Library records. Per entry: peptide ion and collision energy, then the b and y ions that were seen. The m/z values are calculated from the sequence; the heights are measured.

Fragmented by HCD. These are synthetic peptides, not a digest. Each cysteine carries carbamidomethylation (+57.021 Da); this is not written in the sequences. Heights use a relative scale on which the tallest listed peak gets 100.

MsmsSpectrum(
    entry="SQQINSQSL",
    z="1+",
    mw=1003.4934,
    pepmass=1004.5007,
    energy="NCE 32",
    mz_values=np.array([132.102,216.098,219.134,344.156,347.193,434.225,457.241,548.267,571.283,658.315,661.352,786.374,873.406]),
    intensity_values=np.array([2.56,69.38,1.83,100.00,4.40,2.36,25.95,2.78,5.88,9.72,1.46,1.53,1.25]),
    assignment=["y1+","b2+","y2+","b3+","y3+","y4+","b4+","y5+","b5+","b6+","y6+","b7+","b8+"]
)

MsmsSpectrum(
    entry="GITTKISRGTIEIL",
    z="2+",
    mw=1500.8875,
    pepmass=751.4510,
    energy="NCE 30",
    mz_values=np.array([132.102,171.113,245.186,272.160,373.208,487.313,501.303,564.840,565.351,615.874,629.362,666.398,685.904,801.483,857.520,888.515,1001.599,1015.589,1128.674,1129.694,1230.742,1257.716,1331.789]),
    intensity_values=np.array([23.38,14.84,14.12,11.71,5.14,13.15,4.01,10.14,9.37,9.48,100.00,13.48,41.33,5.16,6.07,21.48,29.03,6.00,8.23,13.12,9.61,19.04,4.65]),
    assignment=["y1+","b2+","y2+","b3+","b4+","y4+","b5+","b11++","y10++","y11++","b12++","y12++","b13++","y7+","b8+","y8+","y9+","b10+","b11+","y10+","y11+","b12+","y12+"]
)

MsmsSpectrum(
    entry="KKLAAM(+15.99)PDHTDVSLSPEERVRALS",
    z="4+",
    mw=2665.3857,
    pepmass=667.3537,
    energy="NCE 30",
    mz_values=np.array([106.050,110.071,129.102,257.197,370.281,415.746,504.768,599.315,628.852,670.008,672.367,719.020,721.902,742.699,766.378,779.415,804.073,805.914,829.939,846.771,871.471,898.469,1004.508]),
    intensity_values=np.array([10.19,22.25,100.00,10.49,7.03,22.60,4.54,16.97,5.31,24.30,14.45,6.50,22.67,8.07,31.54,32.84,55.52,5.00,39.70,21.68,24.23,37.40,58.69]),
    assignment=["y1+","immonium H","b2++","b2+","b3+","y7++","b9++","y16+++","y11++","y18+++","y12++","y19+++","y13++","y20+++","y21+++","y14++","y22+++","b15++","y15++","y23+++","b8+","y16++","y18++"]
)

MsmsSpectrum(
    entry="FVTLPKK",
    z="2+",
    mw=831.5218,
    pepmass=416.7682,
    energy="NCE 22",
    mz_values=np.array([147.113,247.144,275.208,293.700,343.234,348.192,372.261,461.276,485.345,558.329,586.392,685.461]),
    intensity_values=np.array([2.91,29.76,0.44,1.66,2.29,4.22,18.26,0.52,6.14,0.10,100.00,8.51]),
    assignment=["y1+","b2+","y2+","y5++","y6++","b3+","y3+","b4+","y4+","b5+","y5+","y6+"]
)

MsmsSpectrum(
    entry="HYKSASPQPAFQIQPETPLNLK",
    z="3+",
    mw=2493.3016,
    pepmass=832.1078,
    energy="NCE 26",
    mz_values=np.array([147.113,244.166,301.130,374.240,450.222,456.263,498.749,534.267,584.377,587.294,607.801,671.831,674.326,685.424,728.373,792.402,798.443,899.437,905.450,911.520,1039.578,1061.042,1067.527,1152.662,1214.595,1280.721,1342.654,1427.789,1455.738,1583.797,1595.879]),
    intensity_values=np.array([5.16,2.44,7.95,3.16,8.17,14.27,8.33,16.97,19.92,5.02,14.60,41.97,10.15,6.15,32.35,56.35,14.15,24.56,2.96,100.00,22.07,3.54,7.38,20.31,7.24,9.49,4.13,9.06,3.43,7.39,3.85]),
    assignment=["y1+","y4++","b2+","y3+","b8++","y8++","b9++","b10++","y5+","b5+","b11++","b12++","b6+","y6+","b13++","b14++","y14++","b8+","b16++","y8+","y9+","b19++","b10+","y10+","b11+","y11+","b12+","y12+","b13+","b14+","y14+"]
)

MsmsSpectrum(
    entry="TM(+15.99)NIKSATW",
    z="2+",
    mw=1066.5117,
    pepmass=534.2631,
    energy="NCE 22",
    mz_values=np.array([205.097,249.090,306.145,363.133,377.182,381.694,432.218,464.214,476.217,483.739,592.309,604.312,691.344,705.393,762.381,819.436,863.429,966.471]),
    intensity_values=np.array([95.36,42.70,42.77,12.46,1.49,1.49,14.42,3.78,27.91,11.04,38.94,5.21,3.78,14.81,34.57,90.97,100.00,3.65]),
    assignment=["y1+","b2+","y2+","b3+","y3+","b7++","b8++","y4+","b4+","y8++","y5+","b5+","b6+","y6+","b7+","y7+","b8+","y8+"]
)

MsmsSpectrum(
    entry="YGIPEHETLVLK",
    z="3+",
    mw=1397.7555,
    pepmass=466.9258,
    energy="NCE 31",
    mz_values=np.array([147.113,221.092,260.197,334.176,359.265,420.253,472.349,484.774,533.301,573.397,589.843,618.353,702.440,839.499,927.421,968.541,1040.505,1065.594,1139.573]),
    intensity_values=np.array([20.18,13.20,15.67,1.52,3.32,28.25,1.77,4.94,100.00,7.37,3.45,4.06,10.17,15.61,0.68,6.06,0.96,11.91,0.59]),
    assignment=["y1+","b2+","y2+","b3+","y3+","y7++","y4+","y8++","y9++","y5+","y10++","y11++","y6+","y7+","b8+","y8+","b9+","y9+","b10+"]
)

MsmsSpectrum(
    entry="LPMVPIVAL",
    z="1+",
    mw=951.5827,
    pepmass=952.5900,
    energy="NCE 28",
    mz_values=np.array([211.144,302.207,342.185,441.253,512.344,538.306,651.390,750.458,821.495,839.506]),
    intensity_values=np.array([34.20,12.43,35.89,53.27,100.00,14.17,25.20,23.83,16.05,10.22]),
    assignment=["b2+","y3+","b3+","b4+","y5+","b5+","b6+","b7+","b8+","y8+"]
)

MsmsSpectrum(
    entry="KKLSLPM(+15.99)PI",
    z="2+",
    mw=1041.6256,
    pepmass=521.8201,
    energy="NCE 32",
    mz_values=np.array([132.102,229.155,257.197,334.229,370.281,376.190,407.746,456.273,457.313,473.243,570.397,586.327,667.450,673.359,814.486,914.538]),
    intensity_values=np.array([0.48,100.00,3.84,5.15,5.04,3.03,13.71,2.79,2.84,12.52,15.00,1.42,2.31,0.16,23.68,0.76]),
    assignment=["y1+","y2+","b2+","b6++","b3+","y3+","b7++","b8++","b4+","y4+","b5+","y5+","b6+","y6+","b7+","y8+"]
)

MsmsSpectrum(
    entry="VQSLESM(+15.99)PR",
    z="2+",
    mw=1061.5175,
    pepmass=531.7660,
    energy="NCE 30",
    mz_values=np.array([175.119,228.134,272.172,315.166,318.145,374.687,419.207,482.232,506.239,557.293,635.282,748.366,835.398,963.456]),
    intensity_values=np.array([0.38,45.51,8.51,9.26,0.24,1.00,2.56,3.78,18.03,0.25,20.25,16.53,100.00,2.78]),
    assignment=["y1+","b2+","y2+","b3+","y5++","y6++","y3+","y8++","y4+","b5+","y5+","y6+","y7+","y8+"]
)

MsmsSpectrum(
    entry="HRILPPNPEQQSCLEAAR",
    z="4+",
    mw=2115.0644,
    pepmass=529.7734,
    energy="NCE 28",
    mz_values=np.array([175.119,246.156,260.671,280.164,294.167,309.198,317.193,352.198,357.724,360.179,394.884,403.695,407.251,414.746,437.570,446.236,463.272,466.581,520.335,527.793,559.320,591.823,617.388,644.801,655.852,699.368,719.350,779.383,806.383,828.484,835.925,934.441,1054.579,1062.500]),
    intensity_values=np.array([11.48,9.53,6.79,6.38,2.10,30.64,38.33,6.36,12.04,8.50,9.97,2.33,1.22,98.10,9.16,100.00,11.07,9.04,66.31,52.54,90.09,48.12,5.55,9.86,32.67,16.91,68.31,12.59,50.54,38.60,2.07,11.66,6.98,4.31]),
    assignment=["y1+","y2+","b4++","y5++","b2+","b5++","y3+","b9+++","b6++","y6++","b10+++","y7++","b3+","b7++","b11+++","y4+","b8++","b12+++","b4+","b9++","y5+","b10++","b5+","y11++","b11++","b12++","y6+","b13++","y7+","b7+","b14++","y8+","b9+","y9+"]
)

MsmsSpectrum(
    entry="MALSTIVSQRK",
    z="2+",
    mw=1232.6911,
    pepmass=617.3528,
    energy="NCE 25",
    mz_values=np.array([147.113,203.085,303.214,316.169,403.201,416.256,431.272,459.772,504.249,516.314,518.305,544.300,551.833,716.401,730.457,831.505,918.537,1031.621,1087.593,1102.658]),
    intensity_values=np.array([21.03,55.08,4.29,38.04,17.21,8.61,6.71,35.01,8.05,100.00,51.95,5.61,32.28,3.44,40.87,45.51,74.95,25.24,10.53,7.32]),
    assignment=["y1+","b2+","y2+","b3+","b4+","y7++","y3+","y8++","b5+","y9++","y4+","b10++","y10++","b7+","y6+","y7+","y8+","y9+","b10+","y10+"]
)

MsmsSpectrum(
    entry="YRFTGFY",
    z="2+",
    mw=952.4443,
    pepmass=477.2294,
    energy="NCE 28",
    mz_values=np.array([182.081,284.648,313.158,320.172,329.150,386.692,467.240,487.219,568.288,625.309,772.378,790.388]),
    intensity_values=np.array([100.00,0.12,0.88,8.22,8.78,0.25,2.29,0.18,5.48,60.40,57.76,1.80]),
    assignment=["y1+","b4++","b5++","b2+","y2+","b6++","b3+","y4+","b4+","b5+","b6+","y6+"]
)

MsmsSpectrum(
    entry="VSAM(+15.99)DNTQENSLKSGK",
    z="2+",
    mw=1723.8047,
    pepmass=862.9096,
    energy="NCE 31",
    mz_values=np.array([147.113,187.108,204.134,258.145,291.166,405.180,419.261,520.207,532.345,619.377,733.420,734.341,761.346,769.859,813.375,990.521,1091.569,1205.612,1320.639]),
    intensity_values=np.array([5.25,4.88,27.00,14.79,100.00,16.94,54.59,22.84,15.17,26.00,36.82,32.93,13.89,75.59,69.73,33.15,38.38,30.22,46.39]),
    assignment=["y1+","b2+","y2+","b3+","y3+","b4+","y4+","b5+","y5+","y6+","y7+","y13++","b14++","y14++","y15++","y9+","y10+","y11+","y12+"]
)